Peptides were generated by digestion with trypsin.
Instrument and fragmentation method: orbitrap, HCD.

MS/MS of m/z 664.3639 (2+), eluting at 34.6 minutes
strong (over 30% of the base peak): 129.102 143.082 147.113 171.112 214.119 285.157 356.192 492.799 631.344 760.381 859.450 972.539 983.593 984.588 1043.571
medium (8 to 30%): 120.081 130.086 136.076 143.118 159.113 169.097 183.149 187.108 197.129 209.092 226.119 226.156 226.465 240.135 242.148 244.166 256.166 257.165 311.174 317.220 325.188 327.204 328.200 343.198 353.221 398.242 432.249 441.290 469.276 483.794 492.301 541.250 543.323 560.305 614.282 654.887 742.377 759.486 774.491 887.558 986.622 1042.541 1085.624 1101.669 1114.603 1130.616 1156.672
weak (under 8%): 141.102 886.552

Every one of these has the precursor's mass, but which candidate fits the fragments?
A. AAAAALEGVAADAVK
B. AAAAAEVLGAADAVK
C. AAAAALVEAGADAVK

C (AAAAALVEAGADAVK). Matches among the b and y ions: 12 for A, 11 for B and 15 for C.

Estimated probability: 99%
Assigned peaks:
129.102 y1-H2O
130.086 y1-NH3
143.082 b2
143.118 internal AV-CO
147.113 y1
171.112 internal AV
214.119 b3
256.166 internal AAL
285.157 b4
317.220 y3
327.204 internal AAAL
328.200 a5
356.192 b5
432.249 y4
469.276 b6
560.305 y6
631.344 y7
742.377 y8-H2O
760.381 y8
859.450 y9
972.539 y10
1043.571 y11
1114.603 y12